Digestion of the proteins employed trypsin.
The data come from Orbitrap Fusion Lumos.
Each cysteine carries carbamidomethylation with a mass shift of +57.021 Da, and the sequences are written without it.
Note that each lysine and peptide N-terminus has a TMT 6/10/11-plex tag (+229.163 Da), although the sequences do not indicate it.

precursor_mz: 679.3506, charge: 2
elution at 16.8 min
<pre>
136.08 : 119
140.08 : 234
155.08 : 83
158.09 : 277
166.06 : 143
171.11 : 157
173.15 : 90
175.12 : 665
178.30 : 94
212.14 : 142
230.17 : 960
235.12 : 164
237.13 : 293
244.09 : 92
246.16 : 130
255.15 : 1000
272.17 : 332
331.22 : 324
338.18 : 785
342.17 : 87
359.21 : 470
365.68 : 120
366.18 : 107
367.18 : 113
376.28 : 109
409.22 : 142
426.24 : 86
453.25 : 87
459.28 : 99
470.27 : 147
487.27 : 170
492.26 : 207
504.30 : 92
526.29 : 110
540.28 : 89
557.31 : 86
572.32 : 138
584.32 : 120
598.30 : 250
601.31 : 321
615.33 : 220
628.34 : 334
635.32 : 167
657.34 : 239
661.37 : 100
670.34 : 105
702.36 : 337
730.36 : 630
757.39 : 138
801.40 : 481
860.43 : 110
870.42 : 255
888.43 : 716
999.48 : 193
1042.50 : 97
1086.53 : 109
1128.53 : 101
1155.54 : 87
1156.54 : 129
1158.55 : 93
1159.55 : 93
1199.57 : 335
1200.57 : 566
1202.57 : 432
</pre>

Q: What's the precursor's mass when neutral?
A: 1356.687 Da, obtained as 2 × (m/z − 1.00728).

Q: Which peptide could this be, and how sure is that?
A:
#1 EQNEASPTPR	near certain, 99%

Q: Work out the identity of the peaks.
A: 175.12: y(1) | 272.17: y(2) | 470.27: y(4) | 557.31: y(5) | 628.34: y(6) | 757.39: y(7) | 999.48: y(9) | 359.21: b(1) | 487.27: b(2) | 601.31: b(3) | 730.36: b(4) | 801.40: b(5) | 888.43: b(6) | 1086.53: b(8) | 158.09: y(1)-NH3 | 255.15: y(2)-NH3 | 453.25: y(4)-NH3 | 540.28: y(5)-NH3 | 870.42: b(6)-H2O | 331.22: a(1) | 459.28: a(2) | 702.36: a(4) | 860.43: a(6) | 670.34: prec-H2O 2+ | 244.09: internal NE | 230.17: whole tag